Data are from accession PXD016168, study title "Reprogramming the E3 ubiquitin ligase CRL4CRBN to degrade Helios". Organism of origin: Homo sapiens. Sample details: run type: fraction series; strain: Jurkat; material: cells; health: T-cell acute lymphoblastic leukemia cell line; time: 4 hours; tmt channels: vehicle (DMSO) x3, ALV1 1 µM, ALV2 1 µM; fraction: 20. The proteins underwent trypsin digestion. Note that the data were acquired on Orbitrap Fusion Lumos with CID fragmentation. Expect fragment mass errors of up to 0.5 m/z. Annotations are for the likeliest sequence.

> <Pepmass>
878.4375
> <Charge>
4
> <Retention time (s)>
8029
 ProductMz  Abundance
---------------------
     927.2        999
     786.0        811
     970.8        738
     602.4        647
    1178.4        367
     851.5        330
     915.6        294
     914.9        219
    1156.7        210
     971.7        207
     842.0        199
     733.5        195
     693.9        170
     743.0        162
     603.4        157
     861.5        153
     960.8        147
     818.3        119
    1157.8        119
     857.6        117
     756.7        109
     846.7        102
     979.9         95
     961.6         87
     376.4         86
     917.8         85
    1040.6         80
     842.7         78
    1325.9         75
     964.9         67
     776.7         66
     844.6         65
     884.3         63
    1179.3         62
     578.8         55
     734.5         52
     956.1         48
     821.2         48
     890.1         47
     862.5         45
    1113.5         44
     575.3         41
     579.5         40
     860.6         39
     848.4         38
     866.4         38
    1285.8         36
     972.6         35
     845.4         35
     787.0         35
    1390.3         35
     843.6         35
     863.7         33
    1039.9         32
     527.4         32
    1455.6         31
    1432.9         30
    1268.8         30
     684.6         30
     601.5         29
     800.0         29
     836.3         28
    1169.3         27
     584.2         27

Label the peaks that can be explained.
  376.4 y1
  602.4 y3
  733.5 y4
  861.5 y5
  960.8 y6
  1156.7 y8
  1285.8 y9
  1432.9 y10
  842.0 y12++
  979.9 y21+++
  575.3 b3
  756.7 b9++
  800.0 b10++
  857.6 b11++
  914.9 b12++
  693.9 b14+++
  1178.4 b16++
  818.3 b17+++
  851.5 b18+++
  1325.9 b19++
  927.2 b20+++
  970.8 b21+++
  844.6 y5-NH3
  1268.8 y9-NH3
  743.0 b15+++ or y17-H2O+++
  603.4 y3 M+1
  734.5 y4 M+1
  845.4 y5-NH3 M+1
  862.5 y5 M+1
  961.6 y6 M+1
  1157.8 y8 M+1

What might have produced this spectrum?
(+229.16)-DDDAYK(+229.16)TEDSDDIHFEPVVQMPEK(+229.16)
Confidence: high

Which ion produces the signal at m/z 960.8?
The peak at m/z 960.8 is y6: the last 6 residues (VQMPEK), charge 1+.

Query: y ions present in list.
y1, y3, y4, y5, y6, y8, y9, y10, y12 and y21.

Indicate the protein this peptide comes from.
RanBP2-like and GRIP domain-containing protein 3 (RGPD3, A6NKT7), residues 1024 to 1047 (other genes whose proteins hold it: 4).